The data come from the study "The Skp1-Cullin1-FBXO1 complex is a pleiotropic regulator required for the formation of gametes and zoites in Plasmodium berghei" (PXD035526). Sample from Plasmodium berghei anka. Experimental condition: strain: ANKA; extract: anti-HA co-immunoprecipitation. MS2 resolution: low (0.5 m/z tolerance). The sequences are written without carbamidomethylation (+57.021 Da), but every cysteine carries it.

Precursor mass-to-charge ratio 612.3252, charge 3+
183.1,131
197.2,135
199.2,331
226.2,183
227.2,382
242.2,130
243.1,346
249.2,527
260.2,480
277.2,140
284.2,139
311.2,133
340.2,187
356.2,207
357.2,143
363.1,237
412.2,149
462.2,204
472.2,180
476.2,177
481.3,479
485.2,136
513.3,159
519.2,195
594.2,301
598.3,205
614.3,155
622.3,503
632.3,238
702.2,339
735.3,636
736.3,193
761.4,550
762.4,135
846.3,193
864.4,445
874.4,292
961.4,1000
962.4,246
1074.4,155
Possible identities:
1. LYNKLELPELCSDLK (almost certain, 99%)
Formula: C82H135N19O26S
Explained intensity: 71%
Cleavages seen: 10 of 14
Precursor neutral mass: 1833.954 Da
Residues the ladder does not order: L1-Y2, N3-K4, S12-D13, L14-K15
Fragment assignments:
y2 260.2
y4 462.2
y5 622.3
y6 735.3
y7 864.4
y8 961.4
y8²⁺ 481.3
y9 1074.4
b2 277.2
b4 519.2
b5 632.3
b6 761.4
b7 874.4
y2-H2O 242.2
y2-NH3 243.1
y7-H2O 846.3
y8-H2O²⁺ 472.2
b5-H2O 614.3
b10-H2O²⁺ 598.3
a2 249.2
a3 363.1
y6 13C 736.3
b6 13C 762.4
y8 13C 962.4